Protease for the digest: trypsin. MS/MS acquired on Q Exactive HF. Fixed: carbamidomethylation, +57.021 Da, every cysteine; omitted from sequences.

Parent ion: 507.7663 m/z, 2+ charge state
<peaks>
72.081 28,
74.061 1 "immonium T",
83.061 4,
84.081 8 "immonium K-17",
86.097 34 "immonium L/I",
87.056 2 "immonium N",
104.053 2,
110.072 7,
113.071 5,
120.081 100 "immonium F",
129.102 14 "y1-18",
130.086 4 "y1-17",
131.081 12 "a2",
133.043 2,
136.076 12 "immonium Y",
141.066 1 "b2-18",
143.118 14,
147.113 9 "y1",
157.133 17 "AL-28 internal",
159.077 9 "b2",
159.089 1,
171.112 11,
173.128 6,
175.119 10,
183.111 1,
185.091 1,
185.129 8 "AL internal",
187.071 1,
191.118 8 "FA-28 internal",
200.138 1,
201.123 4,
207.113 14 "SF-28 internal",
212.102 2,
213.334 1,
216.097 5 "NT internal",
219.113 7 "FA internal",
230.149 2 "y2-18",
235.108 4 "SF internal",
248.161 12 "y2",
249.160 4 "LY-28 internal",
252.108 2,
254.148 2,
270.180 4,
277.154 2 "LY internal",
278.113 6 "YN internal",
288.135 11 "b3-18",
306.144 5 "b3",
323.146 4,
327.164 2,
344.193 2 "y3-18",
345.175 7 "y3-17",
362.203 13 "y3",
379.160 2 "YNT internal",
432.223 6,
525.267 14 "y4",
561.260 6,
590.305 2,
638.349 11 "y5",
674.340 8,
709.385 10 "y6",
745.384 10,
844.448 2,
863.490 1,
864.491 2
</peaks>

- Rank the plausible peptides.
  ASFALYNTK
Estimated confidence: high, 99%
Probable second peptide in the scan: GLVALEAGER (2+), giving b2 171.112, y1 175.119, b3 270.180, y4 432.223, y5 561.260, y7 745.384, y8 844.448